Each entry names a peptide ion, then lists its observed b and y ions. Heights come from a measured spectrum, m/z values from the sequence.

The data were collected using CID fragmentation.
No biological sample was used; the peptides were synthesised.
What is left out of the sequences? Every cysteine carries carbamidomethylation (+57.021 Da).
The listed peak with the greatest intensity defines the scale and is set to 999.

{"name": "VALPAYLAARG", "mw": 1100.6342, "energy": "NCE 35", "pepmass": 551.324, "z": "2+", "mass": [171.113, 232.140, 284.197, 303.178, 325.685, 374.215, 381.250, 409.730, 452.287, 466.272, 487.299, 501.790, 513.808, 615.350, 650.362, 721.399, 728.434, 799.471, 818.452, 870.508, 931.536, 1002.573], "h": [70, 30, 200, 60, 10, 90, 20, 659, 110, 569, 90, 60, 949, 60, 60, 30, 90, 60, 999, 40, 80, 20], "ion": ["b2", "y2", "b3", "y3", "y6^2", "y4", "b4", "y8^2", "b5", "y9^2", "y5", "y10^2", "b10^2", "b6", "y6", "y7", "b7", "b8", "y8", "b9", "y9", "y10"]}

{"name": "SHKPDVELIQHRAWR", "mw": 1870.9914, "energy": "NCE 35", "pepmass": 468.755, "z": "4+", "mass": [175.119, 196.784, 225.098, 283.140, 294.672, 332.674, 340.522, 353.193, 361.198, 363.201, 383.208, 397.196, 403.560, 427.231, 428.895, 432.235, 436.583, 450.246, 453.738, 474.925, 480.928, 483.773, 507.276, 510.280, 540.315, 549.974, 565.273, 566.634, 588.336, 604.836, 654.370, 664.341, 711.884, 760.410, 793.384, 906.468], "h": [20, 30, 200, 140, 10, 110, 20, 40, 80, 90, 80, 90, 30, 220, 10, 40, 80, 100, 190, 20, 10, 360, 90, 20, 999, 410, 90, 40, 20, 410, 330, 40, 40, 110, 30, 20], "ion": ["y1", "y4^3", "b2", "b5^2", "y4^2", "b6^2", "b9^3", "b3", "y2", "y5^2", "b10^3", "b7^2", "y9^3", "y6^2", "b11^3", "y3", "y10^3", "b4", "b8^2", "y11^3", "b12^3", "y7^2", "y12^3", "b9^2", "y8^2", "y13^3", "b5", "b14^3", "y4", "y9^2", "y10^2", "b6", "y11^2", "y12^2", "b7", "b8"]}

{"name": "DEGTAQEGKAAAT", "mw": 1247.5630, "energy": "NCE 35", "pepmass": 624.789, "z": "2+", "mass": [191.103, 403.146, 474.183, 494.223, 502.754, 518.293, 529.741, 565.260, 567.275, 602.242, 647.336, 731.284, 775.394, 846.432, 916.401, 987.438, 1004.501, 1058.475, 1129.512], "h": [25, 25, 25, 49, 37, 62, 160, 999, 37, 136, 37, 62, 49, 49, 37, 49, 25, 222, 37], "ion": ["y2", "b4", "b5", "b10^2", "y11^2", "y6", "b11^2", "b12^2", "y12^2", "b6", "y7", "b7", "y8", "y9", "b9", "b10", "y11", "b11", "b12"]}

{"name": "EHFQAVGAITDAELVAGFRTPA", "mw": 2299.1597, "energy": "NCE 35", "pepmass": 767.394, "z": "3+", "mass": [288.155, 444.257, 591.325, 648.346, 685.323, 712.341, 719.383, 741.865, 791.399, 818.452, 826.918, 855.428, 879.973, 928.963, 931.536, 1007.013, 1057.537], "h": [60, 80, 60, 180, 30, 10, 80, 90, 110, 50, 250, 100, 20, 160, 10, 529, 999], "ion": ["y3", "y4", "y5", "y6", "b13^2", "b6", "y7", "b14^2", "b15^2", "y8", "b16^2", "b17^2", "y18^2", "b18^2", "y9", "b19^2", "b20^2"]}

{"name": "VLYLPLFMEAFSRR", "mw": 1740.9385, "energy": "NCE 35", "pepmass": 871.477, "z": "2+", "mass": [331.220, 376.223, 418.252, 489.307, 522.258, 565.320, 578.800, 586.360, 627.327, 636.358, 683.869, 699.444, 765.400, 784.421, 821.942, 846.512, 896.441, 977.553, 1043.509, 1106.595, 1156.593, 1177.633, 1253.646, 1324.701, 1366.730, 1529.793, 1567.834], "h": [454, 659, 45, 136, 114, 45, 68, 68, 818, 590, 681, 68, 954, 23, 363, 68, 136, 45, 159, 68, 68, 45, 999, 45, 68, 45, 363], "ion": ["y2", "b3", "y3", "b4", "y8^2", "y4", "y9^2", "b5", "y10^2", "y5", "y11^2", "b6", "y6", "b13^2", "y13^2", "b7", "y7", "b8", "y8", "b9", "y9", "b10", "y10", "b11", "y11", "y12", "b13"]}

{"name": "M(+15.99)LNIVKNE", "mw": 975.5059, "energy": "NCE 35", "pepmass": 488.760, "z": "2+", "mass": [148.060, 245.137, 261.127, 262.103, 358.212, 375.170, 390.198, 415.234, 587.322, 602.351, 715.417, 716.394, 829.478], "h": [49, 180, 590, 475, 65, 442, 999, 197, 901, 344, 197, 884, 246], "ion": ["y1", "y4^2", "b2", "y2", "b6^2", "b3", "y3", "b7^2", "b5", "y5", "b6", "y6", "y7"]}

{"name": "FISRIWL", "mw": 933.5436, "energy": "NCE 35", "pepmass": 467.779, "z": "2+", "mass": [261.160, 318.181, 337.703, 402.232, 431.265, 504.293, 587.366, 617.377, 674.398, 787.482, 803.456], "h": [270, 100, 20, 220, 20, 30, 20, 130, 999, 30, 170], "ion": ["b2", "y2", "y5^2", "b6^2", "y3", "b4", "y4", "b5", "y5", "y6", "b6"]}

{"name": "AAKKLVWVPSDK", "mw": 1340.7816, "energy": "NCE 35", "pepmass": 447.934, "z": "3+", "mass": [143.081, 147.113, 200.139, 223.616, 256.681, 262.140, 271.176, 273.150, 306.216, 349.172, 366.190, 399.271, 415.724, 497.316, 512.355, 536.313, 540.832, 545.293, 598.345, 600.361, 611.424, 635.880, 731.372, 797.503, 830.441, 896.572, 943.525], "h": [158, 210, 35, 736, 35, 403, 53, 140, 245, 438, 175, 543, 88, 70, 193, 193, 193, 806, 648, 631, 999, 123, 596, 263, 35, 508, 35], "ion": ["b2", "y1", "b4^2", "y4^2", "b5^2", "y2", "b3", "y5^2", "b6^2", "y3", "y6^2", "b4", "y7^2", "b9^2", "b5", "y9^2", "b10^2", "y5", "b11^2", "y10^2", "b6", "y11^2", "y6", "b7", "y7", "b8", "y8"]}

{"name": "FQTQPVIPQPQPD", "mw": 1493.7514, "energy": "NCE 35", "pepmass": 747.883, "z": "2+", "mass": [231.098, 276.134, 359.156, 456.209, 505.241, 681.320, 701.362, 794.404, 814.446, 990.525, 1039.557, 1264.668], "h": [40, 20, 10, 60, 90, 999, 290, 300, 699, 210, 90, 120], "ion": ["y2", "b2", "y3", "y4", "b4", "y6", "b6", "y7", "b7", "y9", "b9", "b11"]}

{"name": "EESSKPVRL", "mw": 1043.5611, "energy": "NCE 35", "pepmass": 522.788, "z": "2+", "mass": [259.092, 288.203, 306.713, 379.190, 393.745, 457.241, 458.267, 484.324, 612.419, 699.451, 786.483], "h": [25, 25, 25, 50, 450, 425, 200, 999, 100, 100, 150], "ion": ["b2", "y2", "y5^2", "b7^2", "y7^2", "b8^2", "y8^2", "y4", "y5", "y6", "y7"]}

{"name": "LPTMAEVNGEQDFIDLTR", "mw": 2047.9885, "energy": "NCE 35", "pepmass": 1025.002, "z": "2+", "mass": [312.192, 389.251, 443.232, 504.278, 514.269, 568.783, 597.293, 617.362, 643.312, 742.380, 764.430, 803.889, 856.423, 869.409, 879.457, 913.445, 919.933, 968.459, 1007.516, 1042.487, 1136.558, 1170.546, 1193.580, 1285.573, 1307.623, 1406.691, 1432.641, 1535.734, 1545.725, 1606.771, 1660.752, 1737.811, 1773.836, 1838.859, 1874.884], "h": [30, 160, 30, 250, 80, 30, 20, 180, 170, 220, 410, 40, 230, 40, 270, 30, 90, 230, 819, 70, 190, 80, 729, 230, 999, 490, 100, 330, 140, 190, 120, 90, 60, 70, 50], "ion": ["b3", "y3", "b4", "y4", "b5", "y9^2", "y10^2", "y5", "b6", "b7", "y6", "y14^2", "b8", "y15^2", "y7", "b9", "y16^2", "y17^2", "y8", "b10", "y9", "b11", "y10", "b12", "y11", "y12", "b13", "y13", "b14", "y14", "b15", "y15", "b16", "y16", "b17"]}

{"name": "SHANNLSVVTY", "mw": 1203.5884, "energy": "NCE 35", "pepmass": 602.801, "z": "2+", "mass": [182.081, 225.098, 283.129, 382.197, 412.206, 461.741, 481.266, 512.265, 524.221, 568.298, 637.305, 681.382, 724.337, 823.406, 922.474, 1023.522], "h": [60, 20, 539, 170, 60, 360, 70, 999, 30, 80, 140, 20, 90, 500, 929, 150], "ion": ["y1", "b2", "y2", "y3", "b8^2", "b9^2", "y4", "b10^2", "b5", "y5", "b6", "y6", "b7", "b8", "b9", "b10"]}

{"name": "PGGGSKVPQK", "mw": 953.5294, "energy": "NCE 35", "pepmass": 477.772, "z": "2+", "mass": [147.113, 275.171, 356.156, 372.224, 400.735, 404.719, 429.246, 471.293, 583.320, 599.388, 800.462, 808.431, 857.484], "h": [20, 10, 10, 60, 40, 30, 60, 999, 40, 20, 10, 30, 20], "ion": ["y1", "y2", "b5", "y3", "y8^2", "b9^2", "y9^2", "y4", "b7", "y5", "y8", "b9", "y9"]}